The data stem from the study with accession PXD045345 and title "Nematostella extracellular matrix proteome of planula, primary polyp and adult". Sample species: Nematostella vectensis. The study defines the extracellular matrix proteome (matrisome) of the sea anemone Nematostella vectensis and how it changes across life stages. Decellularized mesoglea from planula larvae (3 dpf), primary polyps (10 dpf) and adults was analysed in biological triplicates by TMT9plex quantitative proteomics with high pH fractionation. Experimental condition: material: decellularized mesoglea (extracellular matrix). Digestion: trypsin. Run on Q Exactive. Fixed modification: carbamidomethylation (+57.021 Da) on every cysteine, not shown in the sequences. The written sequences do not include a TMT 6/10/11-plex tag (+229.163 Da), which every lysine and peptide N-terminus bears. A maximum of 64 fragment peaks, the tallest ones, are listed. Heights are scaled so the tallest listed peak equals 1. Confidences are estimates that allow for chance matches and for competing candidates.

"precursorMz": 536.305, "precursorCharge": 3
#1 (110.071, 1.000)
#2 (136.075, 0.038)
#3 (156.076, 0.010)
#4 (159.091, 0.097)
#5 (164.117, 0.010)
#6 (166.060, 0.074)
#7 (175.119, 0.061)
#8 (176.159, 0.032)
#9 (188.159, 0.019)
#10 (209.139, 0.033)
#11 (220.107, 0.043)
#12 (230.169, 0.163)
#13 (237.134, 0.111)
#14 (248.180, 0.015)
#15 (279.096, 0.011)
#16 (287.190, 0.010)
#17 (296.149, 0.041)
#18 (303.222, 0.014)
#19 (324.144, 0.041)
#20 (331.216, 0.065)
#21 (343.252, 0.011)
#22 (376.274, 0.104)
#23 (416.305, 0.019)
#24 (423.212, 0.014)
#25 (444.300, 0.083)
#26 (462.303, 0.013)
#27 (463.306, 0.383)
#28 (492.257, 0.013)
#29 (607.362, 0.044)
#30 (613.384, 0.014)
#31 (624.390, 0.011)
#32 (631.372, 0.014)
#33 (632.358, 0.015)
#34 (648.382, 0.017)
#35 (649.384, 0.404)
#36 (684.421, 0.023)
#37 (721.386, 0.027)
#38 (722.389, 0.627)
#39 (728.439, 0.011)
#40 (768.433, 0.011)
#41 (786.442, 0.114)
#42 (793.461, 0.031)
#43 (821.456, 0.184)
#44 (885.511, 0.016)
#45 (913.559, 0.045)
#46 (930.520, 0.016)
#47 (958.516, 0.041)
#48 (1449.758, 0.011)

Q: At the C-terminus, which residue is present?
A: Lysine, symbol K.

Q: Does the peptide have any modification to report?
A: The answer is no.

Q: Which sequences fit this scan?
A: TIYDVHWSK
Estimated probability: 0.99

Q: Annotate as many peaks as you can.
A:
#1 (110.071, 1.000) immonium H
#2 (136.075, 0.038) immonium Y
#3 (156.076, 0.010) unassigned
#4 (159.091, 0.097) immonium W
#5 (164.117, 0.010) unassigned
#6 (166.060, 0.074) unassigned
#7 (175.119, 0.061) unassigned
#8 (176.159, 0.032) unassigned
#9 (188.159, 0.019) unassigned
#10 (209.139, 0.033) internal VH-CO
#11 (220.107, 0.043) unassigned
#12 (230.169, 0.163) tag ion
#13 (237.134, 0.111) internal VH
#14 (248.180, 0.015) unassigned
#15 (279.096, 0.011) internal YD
#16 (287.190, 0.010) unassigned
#17 (296.149, 0.041) internal HW-CO
#18 (303.222, 0.014) a1
#19 (324.144, 0.041) internal HW
#20 (331.216, 0.065) b1
#21 (343.252, 0.011) unassigned
#22 (376.274, 0.104) y1
#23 (416.305, 0.019) a2
#24 (423.212, 0.014) internal VHW
#25 (444.300, 0.083) b2
#26 (462.303, 0.013) unassigned
#27 (463.306, 0.383) y2
#28 (492.257, 0.013) y6-NH3²⁺
#29 (607.362, 0.044) b3
#30 (613.384, 0.014) unassigned
#31 (624.390, 0.011) unassigned
#32 (631.372, 0.014) y3-H2O
#33 (632.358, 0.015) y3-NH3
#34 (648.382, 0.017) unassigned
#35 (649.384, 0.404) y3
#36 (684.421, 0.023) unassigned
#37 (721.386, 0.027) unassigned
#38 (722.389, 0.627) b4
#39 (728.439, 0.011) unassigned
#40 (768.433, 0.011) y4-H2O
#41 (786.442, 0.114) y4
#42 (793.461, 0.031) a5
#43 (821.456, 0.184) b5
#44 (885.511, 0.016) y5
#45 (913.559, 0.045) unassigned
#46 (930.520, 0.016) a6
#47 (958.516, 0.041) b6
#48 (1449.758, 0.011) unassigned